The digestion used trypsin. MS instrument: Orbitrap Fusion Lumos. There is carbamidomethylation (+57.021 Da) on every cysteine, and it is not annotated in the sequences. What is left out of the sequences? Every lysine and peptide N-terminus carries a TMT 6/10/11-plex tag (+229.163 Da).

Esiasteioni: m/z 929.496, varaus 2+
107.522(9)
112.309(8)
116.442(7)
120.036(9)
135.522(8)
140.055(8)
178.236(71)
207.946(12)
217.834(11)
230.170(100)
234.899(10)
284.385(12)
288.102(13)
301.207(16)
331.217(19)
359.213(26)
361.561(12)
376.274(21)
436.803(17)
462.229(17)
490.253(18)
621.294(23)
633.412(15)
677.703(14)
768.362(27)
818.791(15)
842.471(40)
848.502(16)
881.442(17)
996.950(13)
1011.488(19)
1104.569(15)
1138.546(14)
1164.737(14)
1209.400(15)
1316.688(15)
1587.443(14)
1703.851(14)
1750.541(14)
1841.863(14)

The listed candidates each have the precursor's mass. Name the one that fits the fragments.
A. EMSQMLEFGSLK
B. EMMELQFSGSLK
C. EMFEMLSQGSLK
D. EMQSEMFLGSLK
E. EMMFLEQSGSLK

E; EMMFLEQSGSLK. Matched b and y ions stand at 4 for A, 6 for B, 5 for C, 4 for D and 9 for E.

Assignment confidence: 99%
Fragment matches:
376.274 y1
633.412 y4
848.502 y6
359.213 b1
490.253 b2
621.294 b3
768.362 b4
881.442 b5
1138.546 b7
331.217 a1
230.170 tag ion